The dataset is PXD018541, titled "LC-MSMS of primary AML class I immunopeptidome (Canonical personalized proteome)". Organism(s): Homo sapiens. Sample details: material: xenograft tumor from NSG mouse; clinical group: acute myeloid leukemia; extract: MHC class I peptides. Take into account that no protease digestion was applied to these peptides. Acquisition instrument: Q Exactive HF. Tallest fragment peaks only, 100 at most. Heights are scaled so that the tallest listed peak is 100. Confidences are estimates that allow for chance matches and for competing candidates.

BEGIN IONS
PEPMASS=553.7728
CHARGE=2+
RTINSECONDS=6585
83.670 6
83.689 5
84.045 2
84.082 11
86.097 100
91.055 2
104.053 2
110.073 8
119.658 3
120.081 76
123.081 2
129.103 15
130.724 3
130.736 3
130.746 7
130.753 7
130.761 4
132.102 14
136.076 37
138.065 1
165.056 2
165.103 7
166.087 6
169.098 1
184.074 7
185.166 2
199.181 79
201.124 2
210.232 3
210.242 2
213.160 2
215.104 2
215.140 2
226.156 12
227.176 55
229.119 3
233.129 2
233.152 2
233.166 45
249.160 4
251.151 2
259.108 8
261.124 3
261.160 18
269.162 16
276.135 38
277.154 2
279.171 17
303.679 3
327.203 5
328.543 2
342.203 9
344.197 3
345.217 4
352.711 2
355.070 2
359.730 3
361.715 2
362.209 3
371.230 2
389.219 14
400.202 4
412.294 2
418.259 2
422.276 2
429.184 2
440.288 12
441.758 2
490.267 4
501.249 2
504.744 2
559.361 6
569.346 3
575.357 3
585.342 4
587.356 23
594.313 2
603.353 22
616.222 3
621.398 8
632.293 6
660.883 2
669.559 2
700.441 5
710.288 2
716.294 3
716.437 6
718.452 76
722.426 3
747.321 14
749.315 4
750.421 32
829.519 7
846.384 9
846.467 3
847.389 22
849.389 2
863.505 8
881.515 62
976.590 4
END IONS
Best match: FLVDMTMHL (99%)
PTMs: none; Theoretical neutral mass: 1105.5300 Da; Precursor error: +0.9 ppm; Intensity explained: 29%; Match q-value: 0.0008
Assignments:
86.10	imm. L/I
104.05	imm. M
110.07	imm. H
120.08	imm. F
132.10	y1
233.17	a2
251.15	y2-H2O
261.16	b2
269.16	y2
400.20	y3
501.25	y4
632.29	y5
747.32	y6
846.38	y7
Likely interfering peptide: ILYPKTLFL (2+, m/z 554.34): b2 227.18, y2 279.17, y5 621.40, b6 716.44, y6 718.45, b7 829.52, y7 881.52, b8 976.59